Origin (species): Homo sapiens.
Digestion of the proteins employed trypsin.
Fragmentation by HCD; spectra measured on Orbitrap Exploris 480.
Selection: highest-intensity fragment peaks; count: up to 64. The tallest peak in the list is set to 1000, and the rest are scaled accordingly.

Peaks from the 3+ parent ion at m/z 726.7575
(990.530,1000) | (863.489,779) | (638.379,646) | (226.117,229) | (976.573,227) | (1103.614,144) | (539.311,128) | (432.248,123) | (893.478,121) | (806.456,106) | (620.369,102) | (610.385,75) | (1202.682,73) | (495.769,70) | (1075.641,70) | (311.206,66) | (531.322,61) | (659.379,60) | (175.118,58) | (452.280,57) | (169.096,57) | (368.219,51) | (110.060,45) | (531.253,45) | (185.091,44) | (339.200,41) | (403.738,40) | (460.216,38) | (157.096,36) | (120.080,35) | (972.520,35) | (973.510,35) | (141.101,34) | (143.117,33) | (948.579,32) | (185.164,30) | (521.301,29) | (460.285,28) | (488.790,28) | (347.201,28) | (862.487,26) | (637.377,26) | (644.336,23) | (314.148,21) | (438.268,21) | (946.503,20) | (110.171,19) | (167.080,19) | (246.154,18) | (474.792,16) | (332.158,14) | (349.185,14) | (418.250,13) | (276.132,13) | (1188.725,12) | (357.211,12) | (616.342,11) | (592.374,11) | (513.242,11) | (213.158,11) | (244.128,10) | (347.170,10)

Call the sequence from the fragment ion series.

The precursor at m/z 726.7575 with charge 3+ has a neutral mass of 2177.251 Da.

y series, C-terminal residue first, counted from water plus a proton (19.018):
y1 175.118: +156.100 = R
y2 246.154: +71.036 = A
y3 347.201: +101.047 = T
y4 460.285: +113.084 = L/I
y5 531.322: +71.037 = A
y6 659.379: +128.057 = Q
y8 893.478: +234.099 = a gap that could be A + Y, or F + S, or H + P
y9 990.530: +97.052 = P
y10 1103.614: +113.084 = L/I
y11 1202.682: +99.068 = V
MH+ minus the last y ion: 975.58 = a stretch that the mass alone does not identify

b ladder, read from the N-terminal end, beginning with a proton (1.007):
b1 452.280: +451.273 = F with the terminal +304.21
b2 539.311: +87.031 = S
b3 638.379: +99.068 = V
b? 863.489: +225.110 = a gap that could be P + Q
b? 976.573: +113.084 = L/I
b? 1075.641: +99.068 = V
b? 1188.725: +113.084 = L/I

These steps get as far as [TMTpro]-FSV[225.110 Da]LVLP[234.099 Da]QALTAR, leaving the gaps open. L stands for leucine or isoleucine, which have the same mass.

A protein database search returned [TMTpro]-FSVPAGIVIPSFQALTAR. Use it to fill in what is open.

225.110 Da is PAG, whose residues add up to 225.111.
234.099 Da is SF, whose residues add up to 234.100.
The peptide's calculated mass is 2177.253 Da.

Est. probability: 99%
Peak annotations:
175.118 y1
246.154 y2
347.201 y3
460.285 y4
531.322 y5
659.379 y6
893.478 y8
990.530 y9
495.769 y9^2
1103.614 y10
1202.682 y11
452.280 b1
539.311 b2
638.379 b3
863.489 b6
976.573 b7
1075.641 b8
1188.725 b9
972.520 y9-18
973.510 y9-17
521.301 b2-18
620.369 b3-18
610.385 a3
948.579 a7
141.101 int(PA-28)
157.096 int(PS-28)
167.080 int(PS-18)
169.096 int(PA)
185.091 int(PS)
185.164 int(IV-28)
213.158 int(IV)
226.117 int(PAG)
276.132 int(FQ)
314.148 int(PSF-18)
332.158 int(PSF)
339.200 int(PAGI)
347.170 int(FQA)
357.211 int(ALTA)
438.268 int(PAGIV)
460.216 int(PSFQ)
531.253 int(PSFQA)
644.336 int(PSFQAL)
120.080 imm. F